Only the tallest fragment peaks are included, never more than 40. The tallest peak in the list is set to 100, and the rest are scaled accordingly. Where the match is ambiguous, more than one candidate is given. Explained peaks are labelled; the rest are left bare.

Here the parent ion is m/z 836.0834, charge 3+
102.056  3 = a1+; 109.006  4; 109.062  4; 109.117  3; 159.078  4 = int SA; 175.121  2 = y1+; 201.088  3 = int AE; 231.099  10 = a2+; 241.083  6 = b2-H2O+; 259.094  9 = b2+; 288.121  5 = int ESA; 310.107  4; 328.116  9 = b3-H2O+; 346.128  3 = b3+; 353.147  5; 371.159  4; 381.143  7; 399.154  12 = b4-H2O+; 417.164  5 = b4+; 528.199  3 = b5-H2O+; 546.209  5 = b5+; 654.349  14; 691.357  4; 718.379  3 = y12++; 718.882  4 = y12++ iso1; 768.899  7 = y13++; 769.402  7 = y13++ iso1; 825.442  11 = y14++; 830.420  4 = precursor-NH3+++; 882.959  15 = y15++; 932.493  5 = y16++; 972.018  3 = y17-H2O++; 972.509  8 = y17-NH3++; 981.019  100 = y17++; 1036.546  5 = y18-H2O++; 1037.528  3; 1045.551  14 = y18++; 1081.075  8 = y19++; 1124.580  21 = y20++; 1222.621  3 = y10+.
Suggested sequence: EESAEPVDLTGRPISNHEELQR
Certainty: 99%
Matched intensity: 85%
Protein match: NTF2-like domain protein (DEACI_2452, A0A8S0VXC6)
Position in protein: 137-158
Observed mass: 2505.228 Da

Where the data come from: Sample organism: Acididesulfobacillus acetoxydans. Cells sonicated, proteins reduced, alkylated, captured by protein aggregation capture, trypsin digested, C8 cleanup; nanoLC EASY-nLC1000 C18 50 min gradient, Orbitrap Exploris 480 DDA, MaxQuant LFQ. Digestion: trypsin. Run on Orbitrap Exploris 480, fragmented with HCD.